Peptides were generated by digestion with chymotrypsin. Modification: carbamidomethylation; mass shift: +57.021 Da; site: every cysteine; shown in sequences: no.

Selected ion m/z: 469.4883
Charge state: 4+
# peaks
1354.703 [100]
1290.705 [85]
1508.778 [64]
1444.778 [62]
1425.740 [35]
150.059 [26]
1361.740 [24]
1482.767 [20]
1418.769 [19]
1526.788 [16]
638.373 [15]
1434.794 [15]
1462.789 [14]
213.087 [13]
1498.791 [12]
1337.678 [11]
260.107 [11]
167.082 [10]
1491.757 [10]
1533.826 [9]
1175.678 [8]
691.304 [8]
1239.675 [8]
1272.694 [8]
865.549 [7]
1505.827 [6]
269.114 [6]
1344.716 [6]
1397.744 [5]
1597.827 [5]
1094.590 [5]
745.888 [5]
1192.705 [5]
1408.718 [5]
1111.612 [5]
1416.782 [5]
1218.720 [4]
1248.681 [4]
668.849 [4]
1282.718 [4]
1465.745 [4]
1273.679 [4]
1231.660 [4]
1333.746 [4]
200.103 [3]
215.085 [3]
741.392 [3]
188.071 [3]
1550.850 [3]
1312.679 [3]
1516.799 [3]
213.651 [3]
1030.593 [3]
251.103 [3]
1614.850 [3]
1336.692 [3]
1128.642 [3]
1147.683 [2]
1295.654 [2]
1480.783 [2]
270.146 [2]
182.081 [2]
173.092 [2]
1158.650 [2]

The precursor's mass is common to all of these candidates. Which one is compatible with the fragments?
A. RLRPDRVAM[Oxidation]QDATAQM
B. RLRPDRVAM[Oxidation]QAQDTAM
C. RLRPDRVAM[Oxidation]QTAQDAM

A = RLRPDRVAM[Oxidation]QDATAQM. A count of matched b and y ions gives 9 for A, 5 for B and 5 for C.

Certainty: 99%
Labelled peaks:
* 1354.703 = b(11)
* 1290.705 = b(11)-CH4SO
* 1508.778 = b(13)-H2O
* 1425.740 = b(12)
* 150.059 = y(1)
* 1361.740 = b(12)-CH4SO
* 1526.788 = b(13)
* 638.373 = b(5)
* 1462.789 = b(13)-CH4SO
* 213.087 = internal PD
* 1498.791 = a(13)
* 1337.678 = b(11)-NH3
* 260.107 = y(2)-H2O
* 1533.826 = b(14)-CH4SO
* 1175.678 = b(10)-CH4SO
* 1239.675 = b(10)
* 1397.744 = a(12)
* 1597.827 = b(14)
* 1094.590 = b(9)-NH3
* 1408.718 = b(12)-NH3
* 1111.612 = b(9)
* 668.849 = b(11)-H2O(2+)
* 200.103 = internal AQ
* 213.651 = b(3)(2+)
* 1336.692 = b(11)-H2O
* 173.092 = internal AT